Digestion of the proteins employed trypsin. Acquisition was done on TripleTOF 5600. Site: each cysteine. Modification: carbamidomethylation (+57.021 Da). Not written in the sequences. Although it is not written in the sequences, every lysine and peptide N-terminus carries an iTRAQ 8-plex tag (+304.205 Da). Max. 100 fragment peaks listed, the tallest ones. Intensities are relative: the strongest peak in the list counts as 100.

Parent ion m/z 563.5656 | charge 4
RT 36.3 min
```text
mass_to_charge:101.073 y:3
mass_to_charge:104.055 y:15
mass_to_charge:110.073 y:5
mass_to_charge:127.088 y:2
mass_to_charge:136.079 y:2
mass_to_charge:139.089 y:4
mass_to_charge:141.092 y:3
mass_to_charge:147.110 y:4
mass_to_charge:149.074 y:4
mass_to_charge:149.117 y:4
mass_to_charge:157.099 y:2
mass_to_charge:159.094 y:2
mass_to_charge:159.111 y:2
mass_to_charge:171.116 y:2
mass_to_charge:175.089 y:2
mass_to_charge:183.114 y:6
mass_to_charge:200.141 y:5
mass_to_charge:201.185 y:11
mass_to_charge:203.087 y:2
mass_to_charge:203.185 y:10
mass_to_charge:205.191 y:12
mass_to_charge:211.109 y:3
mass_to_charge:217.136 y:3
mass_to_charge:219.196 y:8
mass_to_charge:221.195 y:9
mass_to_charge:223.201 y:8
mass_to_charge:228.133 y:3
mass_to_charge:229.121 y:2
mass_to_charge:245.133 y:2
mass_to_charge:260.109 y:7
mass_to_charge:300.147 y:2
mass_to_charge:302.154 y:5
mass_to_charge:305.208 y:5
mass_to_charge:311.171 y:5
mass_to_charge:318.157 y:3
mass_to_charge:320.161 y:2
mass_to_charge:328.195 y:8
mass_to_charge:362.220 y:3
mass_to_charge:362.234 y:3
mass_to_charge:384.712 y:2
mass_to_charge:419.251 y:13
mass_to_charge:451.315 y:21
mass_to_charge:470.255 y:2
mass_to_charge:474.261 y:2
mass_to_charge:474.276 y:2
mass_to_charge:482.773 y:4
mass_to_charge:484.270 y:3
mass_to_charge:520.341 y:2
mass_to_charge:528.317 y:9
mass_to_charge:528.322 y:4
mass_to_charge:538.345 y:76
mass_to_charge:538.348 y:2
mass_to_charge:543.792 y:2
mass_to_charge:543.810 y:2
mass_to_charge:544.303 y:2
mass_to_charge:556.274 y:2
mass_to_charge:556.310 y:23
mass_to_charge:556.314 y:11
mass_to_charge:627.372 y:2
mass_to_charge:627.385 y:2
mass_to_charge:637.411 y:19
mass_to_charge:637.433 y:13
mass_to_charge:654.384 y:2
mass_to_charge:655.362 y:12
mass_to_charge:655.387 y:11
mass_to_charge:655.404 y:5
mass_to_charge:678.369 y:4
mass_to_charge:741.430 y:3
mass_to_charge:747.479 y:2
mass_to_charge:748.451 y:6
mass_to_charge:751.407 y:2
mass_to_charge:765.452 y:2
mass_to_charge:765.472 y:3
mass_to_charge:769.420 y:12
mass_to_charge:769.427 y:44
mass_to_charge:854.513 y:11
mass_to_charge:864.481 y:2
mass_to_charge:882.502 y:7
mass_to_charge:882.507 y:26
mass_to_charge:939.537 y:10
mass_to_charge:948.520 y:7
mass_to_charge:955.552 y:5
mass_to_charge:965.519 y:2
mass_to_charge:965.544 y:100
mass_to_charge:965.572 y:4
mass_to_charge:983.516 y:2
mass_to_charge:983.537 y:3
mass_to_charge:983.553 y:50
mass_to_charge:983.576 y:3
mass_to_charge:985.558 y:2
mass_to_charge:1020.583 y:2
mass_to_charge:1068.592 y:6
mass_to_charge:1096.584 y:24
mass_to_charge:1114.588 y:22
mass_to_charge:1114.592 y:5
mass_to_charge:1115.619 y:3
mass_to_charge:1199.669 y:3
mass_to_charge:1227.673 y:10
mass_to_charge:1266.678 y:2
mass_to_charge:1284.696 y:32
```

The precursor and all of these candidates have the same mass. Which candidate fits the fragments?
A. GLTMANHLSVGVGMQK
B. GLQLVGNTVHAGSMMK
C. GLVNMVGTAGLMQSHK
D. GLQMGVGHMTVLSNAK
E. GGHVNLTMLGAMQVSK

E: GGHVNLTMLGAMQVSK. Matched b and y ions by option: 2 for A, 2 for B, 2 for C, 3 for D and 16 for E.

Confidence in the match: 0.99
Assignments: 965.544 (b7-H2O) | 983.553 (b7) | 769.427 (b5) | 1284.696 (b10) | 882.507 (b6) | 1096.584 (b8-H2O) | 451.315 (y1) | 637.411 (y3) | 104.055 (imm. M) | 419.251 (b2) | 655.387 (b4) | 854.513 (a6) | 556.314 (b3) | 1227.673 (b9) | 528.317 (a3) | 328.195 (b4^2+) | 748.451 (y4-NH3) | 302.154 (int. MLG) | 1114.592 (b8) | 110.073 (imm. H) | 305.208 (tag ion) | 955.552 (a7) | 678.369 (b11^2+) | 765.472 (y4) | 741.430 (a5) | 228.133 (int. NL) | 362.234 (b1) | 217.136 (int. ML-CO) | 1266.678 (b10-H2O) | 520.341 (y2-H2O) | 538.348 (y2) | 751.407 (b5-H2O) | 627.385 (a4) | 245.133 (int. ML)